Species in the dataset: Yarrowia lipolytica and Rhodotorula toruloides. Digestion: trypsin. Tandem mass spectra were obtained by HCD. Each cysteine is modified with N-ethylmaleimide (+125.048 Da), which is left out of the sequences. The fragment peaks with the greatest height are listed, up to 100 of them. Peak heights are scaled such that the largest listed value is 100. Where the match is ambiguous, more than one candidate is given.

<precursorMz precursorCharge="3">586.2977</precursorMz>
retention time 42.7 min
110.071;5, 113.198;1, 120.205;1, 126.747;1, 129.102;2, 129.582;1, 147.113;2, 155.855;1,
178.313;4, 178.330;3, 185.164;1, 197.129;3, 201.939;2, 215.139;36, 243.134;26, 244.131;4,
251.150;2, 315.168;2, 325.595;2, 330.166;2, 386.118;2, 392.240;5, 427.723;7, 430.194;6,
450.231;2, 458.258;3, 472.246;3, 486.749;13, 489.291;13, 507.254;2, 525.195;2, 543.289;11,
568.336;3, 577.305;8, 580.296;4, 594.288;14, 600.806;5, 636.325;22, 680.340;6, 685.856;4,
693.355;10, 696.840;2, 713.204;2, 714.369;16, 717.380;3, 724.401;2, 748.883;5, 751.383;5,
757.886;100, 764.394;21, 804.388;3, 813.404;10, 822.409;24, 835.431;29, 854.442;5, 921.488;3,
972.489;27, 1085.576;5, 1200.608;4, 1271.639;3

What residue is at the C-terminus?
The residue is arginine (R).

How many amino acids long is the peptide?
18 residues.

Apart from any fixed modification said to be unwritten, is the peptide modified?
Negative.

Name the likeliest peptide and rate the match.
{"LESGVADIHAAVSGSSTR": "99%"}

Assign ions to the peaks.
imm(H) at 110.071, y2-H2O²⁺ at 129.582, a2 at 215.139, b2 at 243.134, internal-SGV at 244.131, internal-IH at 251.150, internal-SGVA at 315.168, b3 at 330.166, y4 at 450.231, y10²⁺ at 486.749, y5 at 507.254, y11²⁺ at 543.289, prec-H2O³⁺ at 580.296, y6 at 594.288, y12²⁺ at 600.806, y13²⁺ at 636.325, y14²⁺ at 685.856, y7 at 693.355, y15²⁺ at 714.369, y16-H2O²⁺ at 748.883, y16²⁺ at 757.886, y8 at 764.394, y17-H2O²⁺ at 813.404, y17²⁺ at 822.409, y9 at 835.431, y10 at 972.489, y11 at 1085.576, y12 at 1200.608, y13 at 1271.639

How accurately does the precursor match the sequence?
The m/z calculates to 586.2990, so the error is -2.2 ppm.

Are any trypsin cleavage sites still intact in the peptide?
None present.

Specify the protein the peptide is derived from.
Pentafunctional AROM polypeptide (RHTO0S_08e04588g, A0A061B2K6, Rhodotorula toruloides), residues 213 to 230 (not unique: other genes encoding it, 2).